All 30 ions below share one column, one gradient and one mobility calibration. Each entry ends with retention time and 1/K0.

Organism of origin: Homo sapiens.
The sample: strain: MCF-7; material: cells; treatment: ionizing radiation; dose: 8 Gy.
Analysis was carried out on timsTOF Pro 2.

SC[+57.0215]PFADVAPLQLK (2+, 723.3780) RT 54.5 min; 1/K0 = 1.004
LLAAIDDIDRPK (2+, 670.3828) RT 32.4 min; 1/K0 = 1.028
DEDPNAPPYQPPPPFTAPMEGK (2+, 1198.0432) RT 54.1 min; 1/K0 = 1.249
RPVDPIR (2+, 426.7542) RT 3.5 min; 1/K0 = 0.787
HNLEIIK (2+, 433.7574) RT 9.2 min; 1/K0 = 0.857
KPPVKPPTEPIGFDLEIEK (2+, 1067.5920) RT 43.0 min; 1/K0 = 1.258
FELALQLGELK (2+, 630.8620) RT 67.0 min; 1/K0 = 0.951
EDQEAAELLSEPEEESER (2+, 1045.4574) RT 37.6 min; 1/K0 = 1.176
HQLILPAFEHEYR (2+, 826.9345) RT 31.9 min; 1/K0 = 1.089
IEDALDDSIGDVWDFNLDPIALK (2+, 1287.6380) RT 87.1 min; 1/K0 = 1.307
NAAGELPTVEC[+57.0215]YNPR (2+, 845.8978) RT 31.1 min; 1/K0 = 1.073
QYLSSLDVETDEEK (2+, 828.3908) RT 33.6 min; 1/K0 = 1.084
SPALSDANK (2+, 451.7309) RT 0.3 min; 1/K0 = 0.777
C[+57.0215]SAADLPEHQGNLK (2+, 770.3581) RT 9.0 min; 1/K0 = 1.033
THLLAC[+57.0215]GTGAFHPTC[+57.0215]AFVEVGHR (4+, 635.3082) RT 35.7 min; 1/K0 = 0.924
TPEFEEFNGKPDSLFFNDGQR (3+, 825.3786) RT 57.1 min; 1/K0 = 0.927
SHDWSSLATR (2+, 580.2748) RT 12.7 min; 1/K0 = 0.902
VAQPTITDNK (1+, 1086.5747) RT 7.6 min; 1/K0 = 1.162
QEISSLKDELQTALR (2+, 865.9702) RT 47.3 min; 1/K0 = 1.140
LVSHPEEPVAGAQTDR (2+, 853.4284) RT 9.1 min; 1/K0 = 1.091
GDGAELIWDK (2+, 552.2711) RT 33.1 min; 1/K0 = 0.872
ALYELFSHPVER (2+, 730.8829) RT 40.7 min; 1/K0 = 1.038
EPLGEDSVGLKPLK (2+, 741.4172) RT 28.8 min; 1/K0 = 1.071
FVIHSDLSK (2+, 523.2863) RT 15.0 min; 1/K0 = 0.886
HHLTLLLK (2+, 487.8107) RT 14.3 min; 1/K0 = 0.876
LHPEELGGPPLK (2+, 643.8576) RT 21.1 min; 1/K0 = 0.949
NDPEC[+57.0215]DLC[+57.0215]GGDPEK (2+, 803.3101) RT 13.3 min; 1/K0 = 1.002
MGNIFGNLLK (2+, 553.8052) RT 60.1 min; 1/K0 = 0.886
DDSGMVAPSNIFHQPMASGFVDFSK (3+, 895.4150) RT 73.7 min; 1/K0 = 1.007
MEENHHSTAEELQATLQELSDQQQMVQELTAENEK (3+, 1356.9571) RT 75.4 min; 1/K0 = 1.157